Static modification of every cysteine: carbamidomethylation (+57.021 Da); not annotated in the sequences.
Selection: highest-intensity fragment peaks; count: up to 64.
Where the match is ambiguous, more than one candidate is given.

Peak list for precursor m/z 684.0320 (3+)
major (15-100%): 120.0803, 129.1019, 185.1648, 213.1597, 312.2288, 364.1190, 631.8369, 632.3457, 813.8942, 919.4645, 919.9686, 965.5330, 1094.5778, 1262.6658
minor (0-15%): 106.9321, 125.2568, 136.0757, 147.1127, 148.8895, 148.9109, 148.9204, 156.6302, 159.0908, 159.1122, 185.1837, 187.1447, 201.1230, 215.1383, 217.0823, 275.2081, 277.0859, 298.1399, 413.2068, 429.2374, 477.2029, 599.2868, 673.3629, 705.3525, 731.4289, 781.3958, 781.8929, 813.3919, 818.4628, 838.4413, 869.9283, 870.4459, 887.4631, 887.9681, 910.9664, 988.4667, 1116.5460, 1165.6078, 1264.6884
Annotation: 147.1127 [y1 +K], 275.2081 [y2 +K], 731.4289 [y6], 818.4628 [y7 +S], 965.5330 [y8 +F], 1094.5778 [y9 +E], 1165.6078 [y10 +A], 1262.6658 [y11 +P], 631.8369 [y11++], 705.3525 [y12++ +M[+15.9949]], 813.3919 [y14++ +SE], 869.9283 [y15++ +L], 919.4645 [y16++ +V], 213.1597 [b2 +LV], 312.2288 [b3 +V], 129.1019 [y1-H2O], 781.3958 [y14-CH4SO++], 887.4631 [y16-CH4SO++], 185.1648 [a2], 201.1230 [int. LS], 217.0823 [int. SE], 277.0859 [int. EM[+15.9949]], 298.1399 [int. PAE], 364.1190 [int. SEM[+15.9949]], 429.2374 [int. VLSE], 477.2029 [int. LSEM[+15.9949]], 120.0803 [imm(F)], 781.8929 [y14-CH4SO++ 13C], 813.8942 [y14++ 13C], 887.9681 [y16-CH4SO++ 13C], 919.9686 [y16++ 13C]
Top hit: LVVLSEM[+15.9949]PAEFSVDELKK (confidence 0.99)
Formula: C92H152N20O30S
Error: +1.8 ppm
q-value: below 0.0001
Protein: Nuclear transport factor 2 (Ntf2) domain-containing protein (TGME49_243960, S8GF98)
Position in protein: 585-602
Taxon: Toxoplasma gondii
Precursor neutral mass: 2049.074 Da
Order not shown by the fragments: L1-V2, S5-E6, V13-L16

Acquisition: Sample from Toxoplasma gondii ME49. Sample conditions: strain: ME49; extract: in-gel tryptic digest. Digestion was done with trypsin. For these measurements the instrument was Orbitrap Eclipse.